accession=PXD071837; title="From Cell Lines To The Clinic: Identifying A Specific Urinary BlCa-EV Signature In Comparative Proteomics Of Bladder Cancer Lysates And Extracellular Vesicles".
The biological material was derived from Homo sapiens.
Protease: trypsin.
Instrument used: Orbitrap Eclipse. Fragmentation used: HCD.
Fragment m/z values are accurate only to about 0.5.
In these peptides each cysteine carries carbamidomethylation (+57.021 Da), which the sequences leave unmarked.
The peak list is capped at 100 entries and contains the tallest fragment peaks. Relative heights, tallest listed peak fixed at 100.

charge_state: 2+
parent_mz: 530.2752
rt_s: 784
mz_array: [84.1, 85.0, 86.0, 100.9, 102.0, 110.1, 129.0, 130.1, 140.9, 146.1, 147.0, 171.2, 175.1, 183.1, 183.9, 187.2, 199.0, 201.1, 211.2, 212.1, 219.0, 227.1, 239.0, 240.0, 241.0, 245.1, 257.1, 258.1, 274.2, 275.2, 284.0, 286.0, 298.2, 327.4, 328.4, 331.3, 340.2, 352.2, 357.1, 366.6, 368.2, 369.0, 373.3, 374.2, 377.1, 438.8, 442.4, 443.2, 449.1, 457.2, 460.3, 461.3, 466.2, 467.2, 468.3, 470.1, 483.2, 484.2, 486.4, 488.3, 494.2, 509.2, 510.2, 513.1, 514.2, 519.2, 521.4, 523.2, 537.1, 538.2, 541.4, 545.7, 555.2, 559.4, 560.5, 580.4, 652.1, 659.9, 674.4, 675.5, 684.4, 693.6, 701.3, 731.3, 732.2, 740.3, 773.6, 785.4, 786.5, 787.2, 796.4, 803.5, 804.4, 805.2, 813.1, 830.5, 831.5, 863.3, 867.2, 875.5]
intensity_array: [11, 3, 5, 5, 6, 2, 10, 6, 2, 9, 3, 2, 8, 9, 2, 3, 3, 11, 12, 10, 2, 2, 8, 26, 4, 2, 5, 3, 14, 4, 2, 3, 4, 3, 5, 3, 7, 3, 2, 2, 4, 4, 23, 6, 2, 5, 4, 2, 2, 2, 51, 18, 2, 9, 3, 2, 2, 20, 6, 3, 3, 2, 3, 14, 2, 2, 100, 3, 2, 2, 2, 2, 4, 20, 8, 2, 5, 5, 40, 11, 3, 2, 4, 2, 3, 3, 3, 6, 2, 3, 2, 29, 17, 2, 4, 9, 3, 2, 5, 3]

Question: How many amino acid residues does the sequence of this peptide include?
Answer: 9 residues.

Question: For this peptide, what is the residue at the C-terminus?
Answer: It is arginine (R).

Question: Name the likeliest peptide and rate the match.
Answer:
#1 QQEDVSVVR, 0.99

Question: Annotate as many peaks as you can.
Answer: 175.1: y1; 239.0: b2-18; 240.0: b2-17; 274.2: y2; 368.2: b3-18; 373.3: y3; 374.2: y3 isotope; 460.3: y4; 461.3: y4 isotope; 483.2: b4-18; 484.2: b4-17; 521.4: prec-18^2; 541.4: y5-18; 559.4: y5; 560.5: y5 isotope; 674.4: y6; 675.5: y6 isotope; 785.4: y7-18; 803.5: y7; 804.4: y7 isotope

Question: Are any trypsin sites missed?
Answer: No missed cleavages.

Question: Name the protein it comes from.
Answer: Bridge-like lipid transfer protein family member 2 (BLTP2, Q14667), residues 1899 to 1907.